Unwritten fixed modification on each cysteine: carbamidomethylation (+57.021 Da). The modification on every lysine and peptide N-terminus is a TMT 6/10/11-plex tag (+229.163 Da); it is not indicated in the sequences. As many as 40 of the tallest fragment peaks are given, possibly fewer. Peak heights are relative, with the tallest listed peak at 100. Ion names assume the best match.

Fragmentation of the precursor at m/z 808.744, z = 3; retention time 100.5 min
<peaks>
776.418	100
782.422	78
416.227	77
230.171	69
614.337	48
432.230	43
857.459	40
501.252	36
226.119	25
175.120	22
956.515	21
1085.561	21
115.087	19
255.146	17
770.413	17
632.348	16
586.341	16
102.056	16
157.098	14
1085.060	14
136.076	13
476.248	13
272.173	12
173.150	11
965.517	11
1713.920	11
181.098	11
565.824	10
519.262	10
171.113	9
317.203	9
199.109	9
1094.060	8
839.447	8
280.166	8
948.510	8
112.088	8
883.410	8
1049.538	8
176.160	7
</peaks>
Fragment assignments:
ion	m/z
y1 +R	175.120
y2 +P	272.173
b1 +S	317.203
b2 +D	432.230
b3 +S	519.262
b4 +L	632.348
b6 +PQ	857.459
b8 +VE	1085.561
y2-NH3	255.146
b3-H2O	501.252
b4-H2O	614.337
b6-H2O	839.447
immonium E	102.056
immonium R-NH3	112.088
tag ion	230.171
Candidate sequences:
* SDSLPQVEELEKDGS(+79.97)PR (prob. 99%)
Intensity explained: 41%
Bonds covered: 8 of 16
Taxon: Mus musculus
Order taken from the database: P5-Q6, V7-E8, E9-S15

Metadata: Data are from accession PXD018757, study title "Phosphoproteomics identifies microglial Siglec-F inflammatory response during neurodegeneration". The sample was prepared from Mus musculus. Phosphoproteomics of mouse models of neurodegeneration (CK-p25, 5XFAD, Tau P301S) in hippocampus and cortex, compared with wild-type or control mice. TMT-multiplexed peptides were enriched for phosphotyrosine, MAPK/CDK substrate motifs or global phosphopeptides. Conditions of this sample: method: TMT labelled, phosphopeptide enrichment, LC-MS/MS. The proteins were cleaved with trypsin. Fragmentation | HCD.